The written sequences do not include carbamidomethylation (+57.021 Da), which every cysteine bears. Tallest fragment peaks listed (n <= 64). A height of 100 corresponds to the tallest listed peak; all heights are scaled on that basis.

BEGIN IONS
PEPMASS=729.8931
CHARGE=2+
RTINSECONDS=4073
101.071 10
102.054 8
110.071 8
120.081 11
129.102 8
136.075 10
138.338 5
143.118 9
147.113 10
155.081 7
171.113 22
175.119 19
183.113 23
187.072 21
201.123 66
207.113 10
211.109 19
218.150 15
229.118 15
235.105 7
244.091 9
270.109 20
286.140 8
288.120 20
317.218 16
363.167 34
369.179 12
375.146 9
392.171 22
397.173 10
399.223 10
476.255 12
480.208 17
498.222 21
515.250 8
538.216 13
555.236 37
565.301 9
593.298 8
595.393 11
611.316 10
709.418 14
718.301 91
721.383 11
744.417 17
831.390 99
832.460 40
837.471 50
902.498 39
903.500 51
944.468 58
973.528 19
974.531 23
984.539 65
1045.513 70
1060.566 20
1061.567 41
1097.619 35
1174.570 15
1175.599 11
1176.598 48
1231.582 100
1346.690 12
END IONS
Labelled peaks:
y1 147.113
y2 218.150
y3 317.218
y7 744.417
y9 902.498
y10 973.528
y11 1060.566
y12 1175.599
b2 171.113
b4 399.223
y1-H2O 129.102
y2-NH3 201.123
a2 143.118
precursor-NH3^2+ 721.383
immonium E 102.054
y10 iso1 974.531
Best candidate: LGLDSAASAENIVAK (secure)
PTMs: none; Chemical formula: C62H107N17O23; Calculated monoisotopic mass: 1457.7726 Da; Precursor error: -0.6 ppm; Backbone bonds with an ion: 9 of 14; Protein's organism: Toxoplasma gondii; Order not shown by the fragments: L1-G2, A7-S8, A9-I12

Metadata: The sample originates from Toxoplasma gondii ME49. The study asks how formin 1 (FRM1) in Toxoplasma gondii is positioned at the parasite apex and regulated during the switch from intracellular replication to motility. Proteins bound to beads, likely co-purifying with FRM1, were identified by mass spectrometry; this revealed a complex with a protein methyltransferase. Digestion was done with trypsin. Instrument for these spectra: Orbitrap Eclipse.